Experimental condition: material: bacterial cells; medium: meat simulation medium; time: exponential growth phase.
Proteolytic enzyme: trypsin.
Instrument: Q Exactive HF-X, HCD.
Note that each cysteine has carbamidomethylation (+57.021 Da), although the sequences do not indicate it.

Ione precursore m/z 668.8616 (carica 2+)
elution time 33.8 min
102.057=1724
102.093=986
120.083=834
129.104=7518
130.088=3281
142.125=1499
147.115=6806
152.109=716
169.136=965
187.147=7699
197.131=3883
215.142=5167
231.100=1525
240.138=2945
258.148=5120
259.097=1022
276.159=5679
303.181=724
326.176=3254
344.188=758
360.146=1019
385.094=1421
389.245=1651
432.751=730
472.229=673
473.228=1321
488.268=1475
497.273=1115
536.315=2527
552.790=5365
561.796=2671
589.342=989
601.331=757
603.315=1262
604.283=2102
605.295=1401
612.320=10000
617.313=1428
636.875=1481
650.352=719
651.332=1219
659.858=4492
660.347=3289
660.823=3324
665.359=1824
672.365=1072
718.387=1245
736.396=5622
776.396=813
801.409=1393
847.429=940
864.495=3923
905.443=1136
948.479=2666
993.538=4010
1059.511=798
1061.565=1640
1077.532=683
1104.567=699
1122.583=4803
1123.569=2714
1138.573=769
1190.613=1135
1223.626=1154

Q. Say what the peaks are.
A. 147.115 = y1 +K; 276.159 = y2 +E; 389.245 = y3 +I; 536.315 = y4 +F; 665.359 = y5 +E; 736.396 = y6 +A; 864.495 = y7 +K; 432.751 = y7++; 993.538 = y8 +E; 497.273 = y8++; 1122.583 = y9 +E; 561.796 = y9++; 1223.626 = y10 +T; 612.320 = y10++; 215.142 = b2 +LT; 344.188 = b3 +E; 473.228 = b4 +E; 601.331 = b5 +K; 672.365 = b6 +A; 801.409 = b7 +E; 948.479 = b8 +F; 1061.565 = b9 +I; 1190.613 = b10 +E; 129.104 = y1-H2O; 130.088 = y1-NH3; 258.148 = y2-H2O; 718.387 = y6-H2O; 488.268 = y8-H2O++; 1104.567 = y9-H2O; 552.790 = y9-H2O++; 603.315 = y10-H2O++; 197.131 = b2-H2O; 326.176 = b3-H2O; 187.147 = a2; 659.858 = precursor-H2O++; 660.347 = precursor-NH3++; 231.100 = internal TE; 259.097 = internal EE; 360.146 = internal TEE; 102.057 = E immonium; 120.083 = F immonium

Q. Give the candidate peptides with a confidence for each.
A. LTEEKAEFIEK, probability 99%

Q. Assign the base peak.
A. Ion y10++ is the peak at m/z 612.320: the last 10 residues (TEEKAEFIEK), charge 2+.